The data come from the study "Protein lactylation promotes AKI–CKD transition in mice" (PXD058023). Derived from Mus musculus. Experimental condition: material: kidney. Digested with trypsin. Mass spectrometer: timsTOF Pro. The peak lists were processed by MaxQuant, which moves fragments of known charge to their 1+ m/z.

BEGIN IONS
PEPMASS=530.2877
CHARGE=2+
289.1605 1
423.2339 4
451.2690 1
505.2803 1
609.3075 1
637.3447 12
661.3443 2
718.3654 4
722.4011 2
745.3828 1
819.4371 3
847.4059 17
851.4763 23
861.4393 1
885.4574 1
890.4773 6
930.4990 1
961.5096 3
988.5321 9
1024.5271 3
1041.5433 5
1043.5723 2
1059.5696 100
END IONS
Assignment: AHK[+86.0368]WLYR (prob. 90%)
Modifications: hydroxyisobutyrylation on K3 | Theoretical neutral mass: 1058.5661 Da | Explained intensity: 75% | Cleavages seen: 6 of 6 | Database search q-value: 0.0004 | Order taken from the database: none
Fragment ions: {"y3": 451.2690, "y4": 637.3447, "y5": 851.4763, "y6": 988.5321, "b3": 423.2339, "b4": 609.3075, "b5": 722.4011, "b6": 885.4574, "prec": 1059.5696}